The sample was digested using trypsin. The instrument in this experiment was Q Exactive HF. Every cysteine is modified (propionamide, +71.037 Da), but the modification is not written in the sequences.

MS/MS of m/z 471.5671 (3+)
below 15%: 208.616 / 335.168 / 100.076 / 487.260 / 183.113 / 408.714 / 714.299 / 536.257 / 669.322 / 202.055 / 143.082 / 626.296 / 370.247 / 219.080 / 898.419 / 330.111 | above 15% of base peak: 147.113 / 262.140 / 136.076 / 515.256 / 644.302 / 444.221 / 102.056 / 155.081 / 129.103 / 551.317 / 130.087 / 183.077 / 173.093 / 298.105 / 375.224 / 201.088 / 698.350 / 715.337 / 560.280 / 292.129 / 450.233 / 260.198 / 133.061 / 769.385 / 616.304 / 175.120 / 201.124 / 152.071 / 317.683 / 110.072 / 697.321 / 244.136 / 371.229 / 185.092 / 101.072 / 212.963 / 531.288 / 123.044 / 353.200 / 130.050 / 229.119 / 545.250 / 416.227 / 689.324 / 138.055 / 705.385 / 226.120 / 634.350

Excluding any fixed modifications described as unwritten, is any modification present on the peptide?
Yes, list oxidation on M8.

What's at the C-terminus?
Lysine, written K.

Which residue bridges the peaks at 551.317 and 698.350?
The two peaks differ by 147.033; this matches methionine (M) with oxidation, residue mass 147.035.

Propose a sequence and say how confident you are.
SRAEAEAM(ox)YQIK
Chance of being right: 95%
Also possible: none close

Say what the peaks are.
101.072: imm(Q) | 102.056: imm(E) | 129.103: y1-H2O | 130.087: y1-NH3 | 136.076: imm(Y) | 147.113: y1 | 244.136: b2 | 260.198: y2 | 370.247: y3-H2O | 371.229: y3-NH3 | 416.227: a4 | 444.221: b4 | 450.233: precursor-CH4SO 3+ | 487.260: a5 | 515.256: b5 | 551.317: y4 | 616.304: a6 | 626.296: b6-H2O | 644.302: b6 | 697.321: b7-H2O | 698.350: y5 | 715.337: b7 | 769.385: y6 | 898.419: y7